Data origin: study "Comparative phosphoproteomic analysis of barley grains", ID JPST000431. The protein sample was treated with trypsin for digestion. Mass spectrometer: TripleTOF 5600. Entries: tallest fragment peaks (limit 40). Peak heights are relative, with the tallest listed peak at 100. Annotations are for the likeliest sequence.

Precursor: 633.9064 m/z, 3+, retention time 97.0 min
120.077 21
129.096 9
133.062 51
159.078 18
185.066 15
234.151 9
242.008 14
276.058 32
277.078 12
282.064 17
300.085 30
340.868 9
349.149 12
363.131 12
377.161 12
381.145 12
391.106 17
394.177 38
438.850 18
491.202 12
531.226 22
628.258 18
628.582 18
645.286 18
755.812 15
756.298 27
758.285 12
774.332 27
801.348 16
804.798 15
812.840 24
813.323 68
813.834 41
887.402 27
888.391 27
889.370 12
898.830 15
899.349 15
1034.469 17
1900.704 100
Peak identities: 394.177 -> y3+ +C[Carbamidomethyl]SK, 531.226 -> y4+ +H, 645.286 -> y5+ +N, 774.332 -> y6+ +E, 887.402 -> y7+ +L, 1034.469 -> y8+ +F, 812.840 -> y13++, 628.258 -> y5-NH3+, 756.298 -> y6-H2O+
Sequence: DC[Carbamidomethyl]DNC[Carbamidomethyl]NSFLENHC[Carbamidomethyl]SK - 99%
Mods: carbamidomethylation on C2, carbamidomethylation on C5 and carbamidomethylation on C13
Explained intensity: 24%
Bond coverage: 7 of 14
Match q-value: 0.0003
Neutral mass: 1898.697 Da
Residues the ladder does not order: D1-C2, D3-S7, C13-K15